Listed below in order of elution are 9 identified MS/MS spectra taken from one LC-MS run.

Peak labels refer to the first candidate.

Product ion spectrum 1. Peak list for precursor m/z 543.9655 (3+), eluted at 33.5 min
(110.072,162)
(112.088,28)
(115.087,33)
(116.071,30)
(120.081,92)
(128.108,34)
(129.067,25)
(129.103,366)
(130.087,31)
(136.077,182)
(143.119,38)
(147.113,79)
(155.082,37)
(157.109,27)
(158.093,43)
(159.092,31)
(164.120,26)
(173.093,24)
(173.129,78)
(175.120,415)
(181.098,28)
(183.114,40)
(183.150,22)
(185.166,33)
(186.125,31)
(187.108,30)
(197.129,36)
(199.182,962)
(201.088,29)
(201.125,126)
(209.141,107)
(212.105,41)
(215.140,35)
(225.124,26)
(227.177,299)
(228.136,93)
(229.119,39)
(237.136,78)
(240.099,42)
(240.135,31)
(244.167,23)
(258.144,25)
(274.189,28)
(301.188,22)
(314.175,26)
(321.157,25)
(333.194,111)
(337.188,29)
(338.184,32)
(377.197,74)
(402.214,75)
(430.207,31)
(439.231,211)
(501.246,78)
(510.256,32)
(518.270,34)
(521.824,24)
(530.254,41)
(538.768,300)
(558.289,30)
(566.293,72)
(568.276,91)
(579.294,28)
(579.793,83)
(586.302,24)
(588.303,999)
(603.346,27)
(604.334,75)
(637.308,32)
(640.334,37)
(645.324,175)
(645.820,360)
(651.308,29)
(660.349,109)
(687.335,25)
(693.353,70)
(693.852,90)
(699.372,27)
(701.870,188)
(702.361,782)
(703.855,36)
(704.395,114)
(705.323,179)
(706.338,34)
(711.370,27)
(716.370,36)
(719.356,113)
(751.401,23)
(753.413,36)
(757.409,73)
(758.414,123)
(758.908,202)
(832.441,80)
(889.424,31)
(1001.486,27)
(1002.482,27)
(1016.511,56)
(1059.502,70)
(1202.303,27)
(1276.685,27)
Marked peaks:
175.120  y1+
338.184  y2+
439.231  y3+
568.276  y4+
510.256  y8++
538.768  y9++
588.303  y10++
645.820  y11++
702.361  y12++
758.908  y13++
227.177  b2+
157.109  y1-H2O+
158.093  y1-NH3+
321.157  y2-NH3+
1001.486  y8-H2O+
1002.482  y8-NH3+
501.246  y8-H2O++
1059.502  y9-NH3+
530.254  y9-NH3++
579.294  y10-H2O++
579.793  y10-NH3++
637.308  y11-NH3++
693.353  y12-H2O++
693.852  y12-NH3++
199.182  a2+
201.125  int IN(deam)-CO
229.119  int IN(deam)
110.072  imm(H)
112.088  imm(R-NH3)
136.077  imm(Y)
ID: IIIN(deam)VGGTRHETYR, probability 0.99
Molecular formula: C71H116N22O22; Calculated monoisotopic mass: 1628.8635 Da; Taxon: Homo sapiens; Order not shown by the fragments: G7-H10

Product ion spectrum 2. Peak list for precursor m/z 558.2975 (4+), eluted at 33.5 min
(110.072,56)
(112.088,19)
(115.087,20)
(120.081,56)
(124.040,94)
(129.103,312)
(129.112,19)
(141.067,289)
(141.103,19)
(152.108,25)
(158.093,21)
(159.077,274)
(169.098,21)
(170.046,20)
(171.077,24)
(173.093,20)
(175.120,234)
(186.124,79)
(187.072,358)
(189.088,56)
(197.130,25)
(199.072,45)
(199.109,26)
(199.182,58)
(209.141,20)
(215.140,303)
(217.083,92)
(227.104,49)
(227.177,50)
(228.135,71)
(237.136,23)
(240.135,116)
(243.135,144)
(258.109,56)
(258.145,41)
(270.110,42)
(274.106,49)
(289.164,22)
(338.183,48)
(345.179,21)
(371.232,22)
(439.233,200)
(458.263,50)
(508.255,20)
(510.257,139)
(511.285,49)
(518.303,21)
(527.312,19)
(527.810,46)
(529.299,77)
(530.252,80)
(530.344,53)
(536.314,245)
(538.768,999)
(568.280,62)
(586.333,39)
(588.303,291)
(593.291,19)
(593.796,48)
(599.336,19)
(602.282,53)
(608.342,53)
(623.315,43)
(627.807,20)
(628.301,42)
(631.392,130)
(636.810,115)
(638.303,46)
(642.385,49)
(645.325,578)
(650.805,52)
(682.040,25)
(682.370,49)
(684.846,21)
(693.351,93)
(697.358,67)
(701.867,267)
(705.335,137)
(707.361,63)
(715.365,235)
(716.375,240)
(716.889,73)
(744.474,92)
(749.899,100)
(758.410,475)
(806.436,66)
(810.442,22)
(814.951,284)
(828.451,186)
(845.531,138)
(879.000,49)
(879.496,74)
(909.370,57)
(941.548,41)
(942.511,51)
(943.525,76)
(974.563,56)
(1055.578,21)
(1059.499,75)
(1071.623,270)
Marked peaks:
175.120  y1+
338.183  y2+
439.233  y3+
568.280  y4+
705.335  y5+
510.257  y8++
538.768  y9++
588.303  y10++
645.325  y11++
701.867  y12++
758.410  y13++
814.951  y14++
879.000  y15++
586.333  y15+++
943.525  y16++
682.040  y18+++
187.072  b2+
258.109  b3+
602.282  b6+
715.365  b7+
828.451  b8+
1055.578  b10+
158.093  y1-NH3+
1059.499  y9-NH3+
530.252  y9-NH3++
636.810  y11-NH3++
693.351  y12-NH3++
749.899  y13-NH3++
806.436  y14-NH3++
697.358  b7-H2O+
810.442  b8-H2O+
159.077  a2+
189.088  int SE-CO
199.072  int SE-H2O
199.182  int II-CO
217.083  int SE
227.177  int II
228.135  int IN
240.135  int EK-H2O
258.145  int EK
345.179  int SEK
371.232  int EKI
458.263  int SEKI
110.072  imm(H)
112.088  imm(R-NH3)
682.370  y18+++ isotope
879.496  y15++ isotope
ID: GEASEKIIINVGGTRHETYR, probability 0.99
Molecular formula: C95H156N30O32; Calculated monoisotopic mass: 2229.1502 Da; Taxon: Homo sapiens; Order not shown by the fragments: G1-E2, G13-R15

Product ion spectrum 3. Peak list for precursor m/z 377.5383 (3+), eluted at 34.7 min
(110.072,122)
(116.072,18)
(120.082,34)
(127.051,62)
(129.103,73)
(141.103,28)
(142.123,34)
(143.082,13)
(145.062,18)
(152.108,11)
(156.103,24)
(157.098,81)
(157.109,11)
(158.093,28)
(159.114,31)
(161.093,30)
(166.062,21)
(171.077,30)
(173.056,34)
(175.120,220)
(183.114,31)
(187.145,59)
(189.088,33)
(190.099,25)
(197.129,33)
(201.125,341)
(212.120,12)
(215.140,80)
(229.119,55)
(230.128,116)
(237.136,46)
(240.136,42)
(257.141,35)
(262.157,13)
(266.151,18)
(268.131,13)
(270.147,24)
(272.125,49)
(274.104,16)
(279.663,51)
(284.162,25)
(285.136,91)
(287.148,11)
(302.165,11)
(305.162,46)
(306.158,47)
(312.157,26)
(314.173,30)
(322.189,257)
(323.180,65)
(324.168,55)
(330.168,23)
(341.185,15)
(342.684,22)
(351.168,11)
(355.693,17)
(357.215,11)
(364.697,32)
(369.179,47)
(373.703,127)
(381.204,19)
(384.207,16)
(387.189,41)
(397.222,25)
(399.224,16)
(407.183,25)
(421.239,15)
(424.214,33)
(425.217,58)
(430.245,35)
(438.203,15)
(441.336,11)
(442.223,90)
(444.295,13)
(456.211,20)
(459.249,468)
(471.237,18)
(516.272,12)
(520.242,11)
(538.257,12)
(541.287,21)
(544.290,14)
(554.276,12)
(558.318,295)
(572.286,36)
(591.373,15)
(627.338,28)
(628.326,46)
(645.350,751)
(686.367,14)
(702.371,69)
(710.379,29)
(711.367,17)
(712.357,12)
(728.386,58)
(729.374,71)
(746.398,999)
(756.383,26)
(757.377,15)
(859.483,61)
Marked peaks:
175.120  y1+
322.189  y2+
459.249  y3+
230.128  y3++
558.318  y4+
279.663  y4++
645.350  y5+
323.180  y5++
746.398  y6+
373.703  y6++
859.483  y7+
430.245  y7++
516.272  y9++
157.098  b2+
272.125  b3+
157.109  y1-H2O+
158.093  y1-NH3+
305.162  y2-NH3+
442.223  y3-NH3+
541.287  y4-NH3+
627.338  y5-H2O+
628.326  y5-NH3+
314.173  y5-H2O++
728.386  y6-H2O+
729.374  y6-NH3+
364.697  y6-H2O++
421.239  y7-H2O++
129.103  a2+
145.062  int GN(deam)-CO
161.093  int TS-CO
171.077  int TS-H2O
173.056  int GN(deam)
187.145  int IT-CO
189.088  int TS
197.129  int IT-H2O
201.125  int N(deam)I-CO
215.140  int IT
229.119  int N(deam)I
237.136  int VH
257.141  int HF-CO
285.136  int HF
306.158  int SVH-H2O
312.157  int N(deam)IT-H2O
324.168  int SVH
330.168  int N(deam)IT
384.207  int VHF
387.189  int GN(deam)IT
425.217  int TSVH
471.237  int SVHF
110.072  imm(H)
120.082  imm(F)
ID: VGN(deam)ITSVHFR, probability 0.99
Molecular formula: C50H79N15O15; Calculated monoisotopic mass: 1129.5880 Da; Taxon: Homo sapiens; Order not shown by the fragments: none

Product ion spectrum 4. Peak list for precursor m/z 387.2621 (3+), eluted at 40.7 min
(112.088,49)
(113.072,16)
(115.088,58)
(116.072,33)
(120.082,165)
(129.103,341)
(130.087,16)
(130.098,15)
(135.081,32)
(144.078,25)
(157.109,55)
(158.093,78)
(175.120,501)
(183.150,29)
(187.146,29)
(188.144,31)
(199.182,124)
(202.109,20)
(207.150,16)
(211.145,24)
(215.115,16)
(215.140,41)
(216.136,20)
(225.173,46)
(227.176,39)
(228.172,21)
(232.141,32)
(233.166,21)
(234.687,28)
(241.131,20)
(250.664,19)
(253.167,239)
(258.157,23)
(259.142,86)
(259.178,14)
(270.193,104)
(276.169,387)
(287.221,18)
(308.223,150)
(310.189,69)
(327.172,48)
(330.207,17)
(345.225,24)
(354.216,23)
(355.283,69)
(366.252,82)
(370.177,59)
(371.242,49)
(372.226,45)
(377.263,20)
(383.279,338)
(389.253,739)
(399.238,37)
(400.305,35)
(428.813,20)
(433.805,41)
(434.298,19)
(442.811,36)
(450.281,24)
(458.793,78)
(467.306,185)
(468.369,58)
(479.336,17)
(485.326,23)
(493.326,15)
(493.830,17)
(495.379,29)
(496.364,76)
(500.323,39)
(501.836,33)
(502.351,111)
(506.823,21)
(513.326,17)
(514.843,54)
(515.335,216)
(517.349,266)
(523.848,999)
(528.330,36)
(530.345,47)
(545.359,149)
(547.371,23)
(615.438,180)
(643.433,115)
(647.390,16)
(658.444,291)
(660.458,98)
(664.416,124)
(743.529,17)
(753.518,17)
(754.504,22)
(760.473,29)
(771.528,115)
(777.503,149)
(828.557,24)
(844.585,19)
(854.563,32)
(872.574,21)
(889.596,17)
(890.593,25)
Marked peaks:
175.120  y1+
276.169  y2+
389.253  y3+
517.349  y4+
259.178  y4++
664.416  y5+
777.503  y6+
467.306  y7++
523.848  y8++
227.176  b2+
383.279  b3+
496.364  b4+
643.433  b5+
771.528  b6+
442.811  b7++
157.109  y1-H2O+
158.093  y1-NH3+
258.157  y2-H2O+
259.142  y2-NH3+
371.242  y3-H2O+
372.226  y3-NH3+
500.323  y4-NH3+
250.664  y4-NH3++
647.390  y5-NH3+
760.473  y6-NH3+
458.793  y7-NH3++
514.843  y8-H2O++
515.335  y8-NH3++
366.252  b3-NH3+
479.336  b4-NH3+
753.518  b6-H2O+
754.504  b6-NH3+
377.263  b6-H2O++
433.805  b7-H2O++
434.298  b7-NH3++
199.182  a2+
355.283  a3+
468.369  a4+
615.438  a5+
743.529  a6+
187.146  int LT-CO
215.140  int LT
270.193  int LR
530.345  int LRIF
545.359  int RIFK
112.088  imm(R-NH3)
120.082  imm(F)
ID: ILRIFKLTR, probability 0.95
Molecular formula: C55H98N16O11; Calculated monoisotopic mass: 1158.7601 Da; Order not shown by the fragments: none

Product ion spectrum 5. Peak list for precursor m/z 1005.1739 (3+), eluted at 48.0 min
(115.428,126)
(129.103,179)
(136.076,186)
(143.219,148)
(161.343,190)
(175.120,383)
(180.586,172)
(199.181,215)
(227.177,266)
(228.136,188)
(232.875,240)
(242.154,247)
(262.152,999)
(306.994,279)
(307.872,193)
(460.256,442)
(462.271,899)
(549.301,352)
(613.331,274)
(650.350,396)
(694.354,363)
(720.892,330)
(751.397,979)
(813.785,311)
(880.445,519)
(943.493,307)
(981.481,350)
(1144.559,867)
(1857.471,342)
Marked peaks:
175.120  y1+
262.152  y2+
462.271  y4+
549.301  y5+
650.350  y6+
751.397  y7+
880.445  y8+
981.481  y9+
1144.559  y10+
227.177  b2+
199.181  a2+
228.136  int VQ
242.154  int LQ
136.076  imm(Y)
ID: ILQGALEQGSNSQLMAVQYTETTSSISR with an M+1 precursor, probability 0.85; else none of these, probability 0.15
Molecular formula: C126H210N36O47S; Calculated monoisotopic mass: 3011.4870 Da; Taxon: Homo sapiens; Order not shown by the fragments: Q3-Q18, S25-I26

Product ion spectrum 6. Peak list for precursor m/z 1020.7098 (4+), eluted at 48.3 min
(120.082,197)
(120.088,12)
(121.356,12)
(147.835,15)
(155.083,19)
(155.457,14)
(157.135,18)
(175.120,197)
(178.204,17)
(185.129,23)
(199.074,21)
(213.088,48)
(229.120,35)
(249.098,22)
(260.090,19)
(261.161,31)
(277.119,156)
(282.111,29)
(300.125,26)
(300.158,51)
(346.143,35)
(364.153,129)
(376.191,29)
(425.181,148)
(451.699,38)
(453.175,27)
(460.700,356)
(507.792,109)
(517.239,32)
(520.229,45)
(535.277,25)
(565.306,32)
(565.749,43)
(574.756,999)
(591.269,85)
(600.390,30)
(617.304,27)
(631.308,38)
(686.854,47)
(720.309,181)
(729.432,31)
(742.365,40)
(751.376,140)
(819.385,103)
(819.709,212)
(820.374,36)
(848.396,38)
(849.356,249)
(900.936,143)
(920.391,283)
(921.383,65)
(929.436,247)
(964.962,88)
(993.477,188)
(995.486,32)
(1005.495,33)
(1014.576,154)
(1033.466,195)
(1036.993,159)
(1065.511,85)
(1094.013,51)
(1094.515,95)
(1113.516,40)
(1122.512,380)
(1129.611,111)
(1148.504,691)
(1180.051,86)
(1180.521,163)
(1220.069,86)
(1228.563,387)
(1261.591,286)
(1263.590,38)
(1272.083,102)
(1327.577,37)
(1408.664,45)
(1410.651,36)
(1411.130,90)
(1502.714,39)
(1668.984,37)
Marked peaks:
175.120  y1+
600.390  y5+
729.432  y6+
1014.576  y8+
507.792  y8++
1129.611  y9+
565.306  y9++
686.854  y12++
751.376  y13++
900.936  y16++
929.436  y17++
964.962  y18++
993.477  y19++
1036.993  y20++
1065.511  y21++
1094.013  y22++
1122.512  y23++
1180.051  y24++
1228.563  y25++
819.385  y25+++
1272.083  y26++
848.396  y26+++
249.098  b2+
520.229  b4+
591.269  b5+
720.309  b6+
849.356  b7+
425.181  b7++
920.391  b8+
460.700  b8++
1033.466  b9+
517.239  b9++
1148.504  b10+
574.756  b10++
1261.591  b11+
631.308  b11++
1408.664  b12+
742.365  y13-H2O++
1113.516  y23-H2O++
1220.069  y25-NH3++
1327.577  y27-H2O++
451.699  b8-H2O++
565.749  b10-H2O++
1180.521  b24-NH3++
155.083  int GP
157.135  int AL-CO
185.129  int AL
213.088  int PD
229.120  int LD
261.161  int IF
277.119  int FE
300.158  int ALD
346.143  int FES-H2O
364.153  int FES
376.191  int DIF
120.082  imm(F)
1094.515  y22++ isotope
ID: (pyro)-QHRDAEEALDIFESPDGGGSGAGPSDEAGDDERELALQR, probability 0.99
Molecular formula: C167H255N51O69; Calculated monoisotopic mass: 4078.8013 Da; Taxon: Homo sapiens; Order not shown by the fragments: Q1-H2, R3-D4, P24-D26, A28-D30, E32-R33, L35-Q38

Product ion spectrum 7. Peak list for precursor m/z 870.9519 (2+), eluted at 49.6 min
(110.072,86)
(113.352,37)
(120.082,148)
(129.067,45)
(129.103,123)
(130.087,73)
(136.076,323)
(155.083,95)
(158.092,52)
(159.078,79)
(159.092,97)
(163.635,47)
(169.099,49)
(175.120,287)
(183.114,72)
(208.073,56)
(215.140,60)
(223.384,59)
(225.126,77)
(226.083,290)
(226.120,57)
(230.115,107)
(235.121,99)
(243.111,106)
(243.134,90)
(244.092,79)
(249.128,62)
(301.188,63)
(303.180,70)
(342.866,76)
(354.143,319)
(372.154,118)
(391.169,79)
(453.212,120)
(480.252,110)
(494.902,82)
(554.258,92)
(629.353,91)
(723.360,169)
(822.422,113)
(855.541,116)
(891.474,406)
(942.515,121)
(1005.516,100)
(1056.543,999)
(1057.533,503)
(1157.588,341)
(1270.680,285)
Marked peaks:
175.120  y1+
303.180  y2+
723.360  y5+
822.422  y6+
480.252  y7++
1056.543  y8+
1157.588  y9+
1270.680  y10+
244.092  b2+
372.154  b3+
158.092  y1-NH3+
226.083  b2-H2O+
354.143  b3-H2O+
453.212  b4-H2O+
215.140  int LT
235.121  int PH
243.111  int NQ
110.072  imm(H)
136.076  imm(Y)
159.092  imm(W)
ID: ENQVLTPHVYWAQR, probability 0.99
Molecular formula: C79H117N23O22; Calculated monoisotopic mass: 1739.8744 Da; Taxon: Homo sapiens; Order not shown by the fragments: E1-N2, Y10-A12

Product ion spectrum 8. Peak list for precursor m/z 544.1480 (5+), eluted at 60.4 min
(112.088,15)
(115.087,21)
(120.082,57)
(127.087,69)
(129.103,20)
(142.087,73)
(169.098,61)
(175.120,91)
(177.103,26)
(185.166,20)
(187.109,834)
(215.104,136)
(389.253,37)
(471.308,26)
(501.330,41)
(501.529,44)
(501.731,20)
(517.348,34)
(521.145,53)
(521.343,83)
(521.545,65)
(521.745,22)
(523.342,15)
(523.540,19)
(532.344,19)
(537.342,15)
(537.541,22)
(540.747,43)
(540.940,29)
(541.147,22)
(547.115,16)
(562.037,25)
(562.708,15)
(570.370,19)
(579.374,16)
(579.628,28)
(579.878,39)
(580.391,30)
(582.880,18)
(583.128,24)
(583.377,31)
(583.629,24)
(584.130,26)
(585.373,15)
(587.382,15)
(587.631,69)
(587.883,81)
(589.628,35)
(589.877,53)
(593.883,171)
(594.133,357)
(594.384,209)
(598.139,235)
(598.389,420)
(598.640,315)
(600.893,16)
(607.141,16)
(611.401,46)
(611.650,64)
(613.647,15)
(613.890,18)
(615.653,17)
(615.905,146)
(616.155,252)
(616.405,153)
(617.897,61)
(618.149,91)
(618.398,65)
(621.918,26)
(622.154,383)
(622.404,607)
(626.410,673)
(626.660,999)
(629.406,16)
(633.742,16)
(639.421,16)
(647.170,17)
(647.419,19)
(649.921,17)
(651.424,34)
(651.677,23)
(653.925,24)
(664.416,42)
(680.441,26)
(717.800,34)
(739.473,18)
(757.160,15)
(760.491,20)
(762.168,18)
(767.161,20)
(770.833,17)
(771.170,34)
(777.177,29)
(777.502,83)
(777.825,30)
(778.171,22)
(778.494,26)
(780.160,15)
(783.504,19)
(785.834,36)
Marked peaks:
175.120  y1+
389.253  y3+
517.348  y4+
664.416  y5+
777.502  y6+
580.391  y9++
521.343  y12+++
639.421  y15+++
778.171  y18+++
501.330  y20^5
521.145  y21^5
215.104  b2+
187.109  a2+
540.747  precursor-NH3^5
112.088  imm(R-NH3)
120.082  imm(F)
501.529  y20^5 isotope
501.731  y20^5 2nd isotope
ID: DVLGFLRVVRFVRILRIFKLTR, probability 0.90
Molecular formula: C129H218N38O26; Calculated monoisotopic mass: 2715.6904 Da; Order not shown by the fragments: L3-G4, F5-R7, V8-R10, F11-R13, I14-R16, L20-T21

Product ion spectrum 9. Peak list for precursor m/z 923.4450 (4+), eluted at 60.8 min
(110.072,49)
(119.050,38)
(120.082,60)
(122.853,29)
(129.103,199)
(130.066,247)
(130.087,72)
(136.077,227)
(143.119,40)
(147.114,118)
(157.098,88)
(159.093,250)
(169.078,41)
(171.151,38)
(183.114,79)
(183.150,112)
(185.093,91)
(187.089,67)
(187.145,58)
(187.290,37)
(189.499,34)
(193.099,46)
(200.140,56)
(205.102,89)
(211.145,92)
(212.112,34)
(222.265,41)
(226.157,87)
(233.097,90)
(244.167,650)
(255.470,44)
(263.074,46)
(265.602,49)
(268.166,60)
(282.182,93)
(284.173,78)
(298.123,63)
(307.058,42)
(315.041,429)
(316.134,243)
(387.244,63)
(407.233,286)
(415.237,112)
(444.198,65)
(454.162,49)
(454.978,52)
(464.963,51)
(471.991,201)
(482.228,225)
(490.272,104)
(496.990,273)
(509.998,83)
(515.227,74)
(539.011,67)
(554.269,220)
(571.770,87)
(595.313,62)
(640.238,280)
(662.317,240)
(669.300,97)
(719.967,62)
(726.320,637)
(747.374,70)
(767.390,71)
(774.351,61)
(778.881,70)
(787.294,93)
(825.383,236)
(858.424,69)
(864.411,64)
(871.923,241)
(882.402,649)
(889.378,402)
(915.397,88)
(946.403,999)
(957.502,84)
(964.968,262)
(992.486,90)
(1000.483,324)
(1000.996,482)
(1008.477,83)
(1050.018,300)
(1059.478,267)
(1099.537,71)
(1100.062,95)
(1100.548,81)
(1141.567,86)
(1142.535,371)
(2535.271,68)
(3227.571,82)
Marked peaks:
147.114  y1+
244.167  y2+
407.233  y3+
554.269  y4+
669.300  y5+
726.320  y6+
889.378  y7+
946.403  y8+
1059.478  y9+
640.238  b6+
787.294  b7+
915.397  b8+
515.227  b9++
1142.535  b10+
571.770  b10++
778.881  b14++
871.923  b15++
964.968  b16++
1000.483  b17++
1050.018  b18++
1099.537  b19++
129.103  y1-H2O+
130.087  y1-NH3+
226.157  y2-H2O+
490.272  y4-CH4SO+
662.317  y6-CH4SO+
825.383  y7-CH4SO+
882.402  y8-CH4SO+
1141.567  b20-NH3++
183.150  int IP-CO
205.102  int TM-CO
211.145  int IP
233.097  int TM
268.166  int PIG
415.237  int PIGF
110.072  imm(H)
120.082  imm(F)
136.077  imm(Y)
159.093  imm(W)
ID: GNDHTDFKNIPIGFWWAVVTMTTLGYGDM(ox)YPK, probability 0.99
Molecular formula: C171H244N40O48S2; Calculated monoisotopic mass: 3689.7323 Da; Taxon: Homo sapiens; Order not shown by the fragments: G1-D6, P11-F14, T20-T23

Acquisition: Biological source: Homo sapiens. The digesting enzyme was trypsin. Dissociation method: HCD.